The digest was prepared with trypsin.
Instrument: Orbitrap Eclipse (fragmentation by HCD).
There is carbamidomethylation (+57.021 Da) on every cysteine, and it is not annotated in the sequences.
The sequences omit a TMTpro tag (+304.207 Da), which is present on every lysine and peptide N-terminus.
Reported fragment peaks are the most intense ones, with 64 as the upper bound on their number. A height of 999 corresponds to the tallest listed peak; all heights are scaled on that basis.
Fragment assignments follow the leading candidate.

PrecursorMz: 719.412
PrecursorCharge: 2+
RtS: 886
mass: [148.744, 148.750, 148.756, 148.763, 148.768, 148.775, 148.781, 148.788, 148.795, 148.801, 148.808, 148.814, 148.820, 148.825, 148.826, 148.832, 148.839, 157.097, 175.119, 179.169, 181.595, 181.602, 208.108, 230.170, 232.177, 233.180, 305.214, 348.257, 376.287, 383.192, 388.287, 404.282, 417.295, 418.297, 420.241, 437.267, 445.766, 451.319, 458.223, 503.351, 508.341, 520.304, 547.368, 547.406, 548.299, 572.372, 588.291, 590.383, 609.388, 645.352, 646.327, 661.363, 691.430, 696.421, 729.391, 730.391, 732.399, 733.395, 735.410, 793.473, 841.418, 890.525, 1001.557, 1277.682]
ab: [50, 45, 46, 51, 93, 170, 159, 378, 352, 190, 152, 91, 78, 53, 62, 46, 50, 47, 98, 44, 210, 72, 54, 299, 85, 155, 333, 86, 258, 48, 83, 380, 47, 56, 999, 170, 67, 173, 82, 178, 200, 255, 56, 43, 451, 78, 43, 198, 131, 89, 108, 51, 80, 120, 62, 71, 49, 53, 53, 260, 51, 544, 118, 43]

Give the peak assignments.
451.319 y1, 508.341 y2, 609.388 y3, 696.421 y4, 793.473 y5, 890.525 y6, 445.766 y6++, 420.241 b1, 548.299 b2, 645.352 b3, 1001.557 y7-NH3, 520.304 a2, 383.192 internal-PPST, 305.214 intact tag

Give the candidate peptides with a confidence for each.
DQPPSTGK
Reliability: very strong

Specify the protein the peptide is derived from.
Myb-binding protein 1A (Mybbp1a, Q7TPV4), residues 1215 to 1222.